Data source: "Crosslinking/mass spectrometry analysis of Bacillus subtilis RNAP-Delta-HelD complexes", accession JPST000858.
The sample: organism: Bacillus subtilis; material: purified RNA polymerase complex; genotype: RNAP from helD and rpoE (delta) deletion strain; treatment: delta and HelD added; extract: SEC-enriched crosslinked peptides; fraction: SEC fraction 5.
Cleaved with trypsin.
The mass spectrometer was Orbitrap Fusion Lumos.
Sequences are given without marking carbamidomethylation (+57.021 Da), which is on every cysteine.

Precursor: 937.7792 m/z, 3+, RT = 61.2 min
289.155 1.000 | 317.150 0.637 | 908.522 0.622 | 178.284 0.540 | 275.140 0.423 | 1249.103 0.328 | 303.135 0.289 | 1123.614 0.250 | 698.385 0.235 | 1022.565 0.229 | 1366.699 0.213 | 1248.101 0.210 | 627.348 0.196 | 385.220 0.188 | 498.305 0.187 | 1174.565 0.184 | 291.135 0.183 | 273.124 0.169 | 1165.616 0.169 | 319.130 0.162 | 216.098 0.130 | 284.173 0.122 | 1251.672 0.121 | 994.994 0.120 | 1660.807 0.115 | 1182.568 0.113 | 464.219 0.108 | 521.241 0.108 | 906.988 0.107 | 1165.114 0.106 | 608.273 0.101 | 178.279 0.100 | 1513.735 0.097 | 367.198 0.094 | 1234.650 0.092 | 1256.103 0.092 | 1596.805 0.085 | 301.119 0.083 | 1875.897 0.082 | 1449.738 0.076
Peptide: RSGAHGKQSLTMAMGFGCNAAAIMSTR
Confidence in the match: 0.60
Precursor neutral mass: 2810.316 Da
Fragment assignments: 1022.565 [b10] | 1123.614 [b11] | 1256.103 [y24++] | 1513.735 [b15] | 1660.807 [b16]